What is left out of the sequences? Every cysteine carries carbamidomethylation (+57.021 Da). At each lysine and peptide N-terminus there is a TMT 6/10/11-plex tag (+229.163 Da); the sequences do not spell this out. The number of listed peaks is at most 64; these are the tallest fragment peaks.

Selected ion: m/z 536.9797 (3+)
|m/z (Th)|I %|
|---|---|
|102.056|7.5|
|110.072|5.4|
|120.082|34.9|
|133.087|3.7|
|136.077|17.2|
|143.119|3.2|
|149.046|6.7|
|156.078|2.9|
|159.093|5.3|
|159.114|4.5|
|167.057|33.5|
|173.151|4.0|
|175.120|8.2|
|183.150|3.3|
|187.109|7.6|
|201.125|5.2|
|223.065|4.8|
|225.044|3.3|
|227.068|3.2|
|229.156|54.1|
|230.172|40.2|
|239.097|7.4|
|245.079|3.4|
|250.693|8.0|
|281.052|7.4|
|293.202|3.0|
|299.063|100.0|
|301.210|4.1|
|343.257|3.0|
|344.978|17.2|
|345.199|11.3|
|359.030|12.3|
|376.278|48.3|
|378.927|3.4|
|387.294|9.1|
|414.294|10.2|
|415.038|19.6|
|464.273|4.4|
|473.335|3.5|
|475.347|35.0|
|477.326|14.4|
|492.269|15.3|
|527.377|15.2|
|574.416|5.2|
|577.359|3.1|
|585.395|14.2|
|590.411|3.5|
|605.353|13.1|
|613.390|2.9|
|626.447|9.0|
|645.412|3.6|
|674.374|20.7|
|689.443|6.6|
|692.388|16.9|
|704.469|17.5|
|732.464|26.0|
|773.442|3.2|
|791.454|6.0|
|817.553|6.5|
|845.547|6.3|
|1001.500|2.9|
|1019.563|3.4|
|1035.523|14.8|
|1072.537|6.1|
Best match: DFISVEDVVK (secure, 99%)
Modifications: only the fixed ones | Theoretical neutral mass: 1607.9176 Da | Mass error: -0.2 ppm | Matched intensity: 36% | Bonds covered: 9 of 9 | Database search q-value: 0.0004 | Protein match: ADP-L-glycero-D-manno-heptose-6-epimerase (hldD, Q0KDH0) | Organism: Cupriavidus necator | Neutral mass: 1607.917 Da
Explained peaks:
376.278 → y1
475.347 → y2
574.416 → y3
689.443 → y4
345.199 → b1
492.269 → b2
605.353 → b3
692.388 → b4
791.454 → b5
1035.523 → b7
674.374 → b4-H2O
773.442 → b5-H2O
464.273 → a2
577.359 → a3
102.056 → Imm-E
120.082 → Imm-F
230.172 → whole tag

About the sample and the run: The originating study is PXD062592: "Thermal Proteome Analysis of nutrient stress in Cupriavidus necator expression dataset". The sample comes from Cupriavidus necator H16. Sample details: strain: H16; material: cells. Digestion was done with trypsin. Data acquired on Q Exactive. The peak lists were processed by MaxQuant, which moves fragments of known charge to their 1+ m/z.